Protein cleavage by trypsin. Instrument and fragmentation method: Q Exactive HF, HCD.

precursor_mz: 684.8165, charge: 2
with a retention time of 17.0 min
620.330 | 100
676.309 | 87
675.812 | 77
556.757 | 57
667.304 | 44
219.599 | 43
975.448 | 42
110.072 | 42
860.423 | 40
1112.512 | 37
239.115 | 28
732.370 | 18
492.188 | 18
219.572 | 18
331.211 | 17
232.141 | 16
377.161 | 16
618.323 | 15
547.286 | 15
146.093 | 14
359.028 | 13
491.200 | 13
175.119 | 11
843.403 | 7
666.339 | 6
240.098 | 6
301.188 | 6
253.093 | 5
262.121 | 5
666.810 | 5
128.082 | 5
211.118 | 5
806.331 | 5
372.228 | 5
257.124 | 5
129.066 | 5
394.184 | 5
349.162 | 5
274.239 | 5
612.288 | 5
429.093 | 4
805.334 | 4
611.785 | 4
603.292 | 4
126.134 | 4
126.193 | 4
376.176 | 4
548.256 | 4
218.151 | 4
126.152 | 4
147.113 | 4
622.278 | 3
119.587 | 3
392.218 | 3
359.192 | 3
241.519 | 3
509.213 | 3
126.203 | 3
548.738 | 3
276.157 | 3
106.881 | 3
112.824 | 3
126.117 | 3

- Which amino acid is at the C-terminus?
  Arginine, i.e. R.

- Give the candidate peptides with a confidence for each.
  QQHDQNASEVGR
Match confidence: very high, 99%

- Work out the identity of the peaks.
  676.309 = precursor-NH3++ | 675.812 = precursor-H2O++ | 556.757 = y10++ | 975.448 = y9+ | 110.072 = imm. H | 860.423 = y8+ | 1112.512 = y10+ | 239.115 = b2-H2O+ | 732.370 = y7+ | 492.188 = b4-NH3+ | 331.211 = y3+ | 232.141 = y2+ | 377.161 = b3-NH3+ | 618.323 = y6+ | 547.286 = y5+ | 491.200 = b4-H2O+ | 175.119 = y1+ | 843.403 = y8-NH3+ | 240.098 = b2-NH3+ | 253.093 = HD internal | 257.124 = b2+ | 394.184 = b3+ | 612.288 = y11-H2O++ M+1 | 805.334 = b7-NH3+ | 611.785 = y11-H2O++ | 376.176 = b3-H2O+ | 509.213 = b4+

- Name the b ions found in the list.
  b2, b3 and b4.